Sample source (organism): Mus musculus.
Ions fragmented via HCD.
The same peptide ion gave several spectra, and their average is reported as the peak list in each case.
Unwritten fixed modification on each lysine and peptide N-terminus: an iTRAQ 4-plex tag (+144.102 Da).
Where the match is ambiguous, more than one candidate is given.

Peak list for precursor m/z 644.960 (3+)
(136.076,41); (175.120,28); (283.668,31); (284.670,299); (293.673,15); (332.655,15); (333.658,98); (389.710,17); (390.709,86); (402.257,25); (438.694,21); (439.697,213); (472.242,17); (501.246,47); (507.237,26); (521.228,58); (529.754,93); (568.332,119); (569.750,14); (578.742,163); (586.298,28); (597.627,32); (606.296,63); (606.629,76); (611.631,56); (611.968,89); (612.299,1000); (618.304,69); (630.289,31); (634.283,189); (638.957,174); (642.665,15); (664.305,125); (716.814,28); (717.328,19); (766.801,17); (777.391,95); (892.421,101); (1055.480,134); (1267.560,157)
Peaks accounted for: {"y1": 175.120, "y3": 501.246, "y4": 664.305, "y4²⁺": 332.655, "y5": 777.391, "y6": 892.421, "y7": 1055.480, "y9": 1267.560, "y9²⁺": 634.283, "b2": 402.257, "b4²⁺": 333.658, "b6²⁺": 439.697, "b7²⁺": 521.228, "b8²⁺": 578.742, "b10²⁺": 716.814, "y11-H3PO4²⁺": 717.328, "b4-H3PO4": 568.332, "b4-H3PO4²⁺": 284.670, "b6-H3PO4²⁺": 390.709, "b7-H3PO4²⁺": 472.242, "b8-H3PO4²⁺": 529.754, "b9-H3PO4²⁺": 586.298, "prec-H3PO4³⁺": 612.299, "prec-H2O³⁺": 638.957, "imm. Y": 136.076}
Candidates, best first:
1. RTPS(+79.97)PDYDLYYYR	99%
PTMs: phosphorylation on S4
Share of listed intensity explained: 85%
Species: Mus musculus